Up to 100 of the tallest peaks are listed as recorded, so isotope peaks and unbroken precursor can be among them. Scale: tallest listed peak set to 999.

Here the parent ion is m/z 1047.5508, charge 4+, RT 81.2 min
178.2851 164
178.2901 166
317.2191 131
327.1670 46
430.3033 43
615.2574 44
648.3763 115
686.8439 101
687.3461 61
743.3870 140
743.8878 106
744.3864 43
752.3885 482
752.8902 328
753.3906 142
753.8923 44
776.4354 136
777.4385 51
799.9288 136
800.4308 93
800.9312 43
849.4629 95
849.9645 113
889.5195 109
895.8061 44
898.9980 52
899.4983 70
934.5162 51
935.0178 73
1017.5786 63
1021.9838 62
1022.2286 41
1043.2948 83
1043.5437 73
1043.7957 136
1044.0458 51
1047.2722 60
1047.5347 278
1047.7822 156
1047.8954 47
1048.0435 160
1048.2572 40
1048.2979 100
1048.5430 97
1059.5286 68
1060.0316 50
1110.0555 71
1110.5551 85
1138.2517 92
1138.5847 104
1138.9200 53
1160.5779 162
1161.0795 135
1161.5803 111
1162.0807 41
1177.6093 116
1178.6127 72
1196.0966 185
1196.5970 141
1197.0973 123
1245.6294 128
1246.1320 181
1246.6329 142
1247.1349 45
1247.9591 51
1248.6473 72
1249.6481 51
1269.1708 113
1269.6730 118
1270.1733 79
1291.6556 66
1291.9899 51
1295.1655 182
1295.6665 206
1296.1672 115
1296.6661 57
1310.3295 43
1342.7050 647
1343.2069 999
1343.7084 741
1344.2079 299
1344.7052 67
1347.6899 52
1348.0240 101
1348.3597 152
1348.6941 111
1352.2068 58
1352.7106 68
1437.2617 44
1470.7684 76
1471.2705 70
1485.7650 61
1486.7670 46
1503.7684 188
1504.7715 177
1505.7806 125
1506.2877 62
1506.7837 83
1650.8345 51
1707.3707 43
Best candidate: AIEM(ox)AGIEKDQIGLIVVATTSATHAFPSAAC(cam)QIQSMLGIK
Posterior probability: 0.99
Close rivals: -
Formula: C182H304N48O58S3; Cleavages seen: 19 of 39; Protein match: Beta-ketoacyl-[acyl-carrier-protein] synthase III (fabH, P0A6R2); Location: 62-101; Stretches of unproven order: A1-G13, S21-A25, P27-A29, S35-M36, G38-I39
Interpreted peaks:
- 317.2191: y3+ +GIK
- 430.3033: y4+ +L
- 648.3763: y6+ +SM
- 776.4354: y7+ +Q
- 889.5195: y8+ +I
- 1017.5786: y9+ +Q
- 1177.6093: y10+ +C(cam)
- 1248.6473: y11+ +A
- 1503.7684: y14+ +PSA
- 752.3885: y14++
- 1650.8345: y15+ +F
- 1059.5286: y20++
- 1110.0555: y21++ +T
- 1160.5779: y22++ +T
- 1196.0966: y23++ +A
- 1245.6294: y24++ +V
- 1295.1655: y25++ +V
- 686.8439: b13++
- 1485.7650: b14+ +L
- 743.3870: b14++
- 799.9288: b15++ +I
- 849.4629: b16++ +V
- 898.9980: b17++ +V
- 934.5162: b18++ +A
- 1269.1708: b25++
- 1342.7050: b26++ +F
- 1347.6899: b39+++
- 1043.2948: parent-NH3++++
- 327.1670: PSAA internal
- 615.2574: PSAAC(cam)Q internal
- 687.3461: b13++ 13C
- 743.8878: b14++ 13C
- 744.3864: b14++ 13C2
- 752.8902: y14++ 13C
- 753.3906: y14++ 13C2
- 753.8923: y14++ 13C3
- 777.4385: y7+ 13C
- 800.4308: b15++ 13C
- 800.9312: b15++ 13C2
- 849.9645: b16++ 13C
- 899.4983: b17++ 13C
- 935.0178: b18++ 13C
- 1043.5437: parent-NH3++++ 13C
- 1043.7957: parent-NH3++++ 13C2
- 1044.0458: parent-NH3++++ 13C3
- 1060.0316: y20++ 13C
- 1110.5551: y21++ 13C
- 1161.0795: y22++ 13C
- 1161.5803: y22++ 13C2
- 1162.0807: y22++ 13C3
- 1178.6127: y10+ 13C
- 1196.5970: y23++ 13C
- 1197.0973: y23++ 13C2
- 1246.1320: y24++ 13C
- 1246.6329: y24++ 13C2
- 1247.1349: y24++ 13C3
- 1249.6481: y11+ 13C
- 1269.6730: b25++ 13C
- 1270.1733: b25++ 13C2
- 1295.6665: y25++ 13C
- 1296.1672: y25++ 13C2
- 1296.6661: y25++ 13C3
- 1343.2069: b26++ 13C
- 1343.7084: b26++ 13C2
- 1344.2079: b26++ 13C3
- 1348.0240: b39+++ 13C
- 1348.3597: b39+++ 13C2
- 1348.6941: b39+++ 13C3
- 1486.7670: b14+ 13C
- 1504.7715: y14+ 13C
- 1505.7806: y14+ 13C2
- 1506.7837: y14+ 13C3

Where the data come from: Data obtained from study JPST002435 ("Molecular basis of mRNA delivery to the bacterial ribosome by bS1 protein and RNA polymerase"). The sample is from Escherichia coli. Conditions of this sample: fraction: peptide SEC fraction 5. Protease used: trypsin. The instrument was Orbitrap Fusion Lumos, and the fragmentation method was HCD.